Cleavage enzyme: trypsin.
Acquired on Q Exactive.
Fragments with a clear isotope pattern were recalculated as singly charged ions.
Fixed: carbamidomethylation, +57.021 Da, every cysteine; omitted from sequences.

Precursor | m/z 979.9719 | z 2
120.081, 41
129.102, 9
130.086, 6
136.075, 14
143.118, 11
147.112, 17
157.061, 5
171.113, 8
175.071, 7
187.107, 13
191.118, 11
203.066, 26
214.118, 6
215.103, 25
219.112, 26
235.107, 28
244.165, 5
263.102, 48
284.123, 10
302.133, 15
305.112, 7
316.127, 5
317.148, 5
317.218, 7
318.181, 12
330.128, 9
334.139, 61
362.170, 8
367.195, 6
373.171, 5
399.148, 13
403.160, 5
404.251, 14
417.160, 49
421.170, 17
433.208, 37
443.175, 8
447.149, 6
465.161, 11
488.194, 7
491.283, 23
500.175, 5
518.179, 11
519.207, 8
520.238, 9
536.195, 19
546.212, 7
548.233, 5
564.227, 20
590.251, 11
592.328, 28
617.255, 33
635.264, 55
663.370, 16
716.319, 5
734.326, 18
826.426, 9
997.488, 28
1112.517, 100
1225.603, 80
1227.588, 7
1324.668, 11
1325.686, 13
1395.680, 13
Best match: SDVDFAVIN(deam)GNYATSSGIK, 99%
Molecular formula: C85H131N21O32 | Theoretical neutral mass: 1957.9269 Da | Mass error: +1.2 ppm | Cleavages seen: 15 of 18 | Order taken from the database: S1-D2, G10-N11, G17-I18
Peak identities: immonium F 120.081, y1-H2O 129.102, y1-NH3 130.086, immonium Y 136.075, int(AV-CO) 143.118, y1 147.112, int(AV) 171.113, a2 175.071, int(DV-CO) 187.107, int(FA-CO) 191.118, b2 203.066, int(DV) 215.103, int(FA) 219.112, int(YA) 235.107, int(DF) 263.102, b3-H2O 284.123, b3 302.133, y3 317.218, int(FAV) 318.181, int(DVD) 330.128, int(DFA) 334.139, int(VDF) 362.170, b4-H2O 399.148, y4 404.251, b4 417.160, int(VDFA) 433.208, y5 491.283, b5-H2O 546.212, b5 564.227, y6 592.328, b6-H2O 617.255, b6 635.264, y7 663.370, b7-H2O 716.319, b7 734.326, y8 826.426, y10 997.488, y11 1112.517, y12 1225.603, y13 1324.668